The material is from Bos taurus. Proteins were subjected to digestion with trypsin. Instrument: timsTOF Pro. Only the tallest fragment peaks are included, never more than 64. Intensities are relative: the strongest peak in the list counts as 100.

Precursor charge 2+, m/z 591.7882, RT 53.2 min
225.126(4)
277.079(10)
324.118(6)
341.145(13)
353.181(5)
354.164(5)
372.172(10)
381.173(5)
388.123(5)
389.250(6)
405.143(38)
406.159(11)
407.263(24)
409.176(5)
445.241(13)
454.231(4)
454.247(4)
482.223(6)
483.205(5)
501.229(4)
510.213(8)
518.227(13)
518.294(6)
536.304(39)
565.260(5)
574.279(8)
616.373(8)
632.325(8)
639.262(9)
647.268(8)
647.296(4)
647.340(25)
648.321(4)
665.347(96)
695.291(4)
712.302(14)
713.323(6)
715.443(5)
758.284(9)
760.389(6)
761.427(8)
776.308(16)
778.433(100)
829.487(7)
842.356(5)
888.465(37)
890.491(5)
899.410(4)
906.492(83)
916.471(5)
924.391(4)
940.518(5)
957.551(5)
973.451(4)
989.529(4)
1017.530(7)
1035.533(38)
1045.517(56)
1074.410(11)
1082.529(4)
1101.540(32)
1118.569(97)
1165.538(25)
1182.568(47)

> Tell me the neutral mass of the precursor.
A neutral mass of 1181.562 Da follows from (m/z − 1.00728) × 2.

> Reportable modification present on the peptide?
Yes. To be listed: oxidation on M1.

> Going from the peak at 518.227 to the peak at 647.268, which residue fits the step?
The distance between the peaks is 129.041, which fits the residue mass of glutamate (E), 129.043.

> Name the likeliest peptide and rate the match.
M(ox)EQLEEFLK
Match probability: 99%

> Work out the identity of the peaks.
341.145 [b3-64] | 354.164 [internal LEE-18] | 372.172 [internal LEE] | 389.250 [y3-18] | 405.143 [b3] | 406.159 [internal EEF] | 407.263 [y3] | 445.241 [y7-17(2+)] | 454.231 [b4-64] | 518.227 [b4] | 518.294 [y4-18] | 536.304 [y4] | 647.268 [b5] | 647.340 [y5-18] | 648.321 [y5-17] | 665.347 [y5] | 776.308 [b6] | 778.433 [y6] | 906.492 [y7] | 1017.530 [y8-18] | 1035.533 [y8] | 1182.568 [precursor]

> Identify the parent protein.
Oocyte-expressed protein homolog (OOEP, A0JNQ6), residues 118 to 126.

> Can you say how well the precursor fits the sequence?
Calculated m/z 591.7892 implies an error of -1.7 ppm.

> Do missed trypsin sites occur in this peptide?
Missed sites: 0.

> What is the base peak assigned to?
That's y6 at m/z 778.433, in other words the last 6 residues (LEEFLK), charge 1+.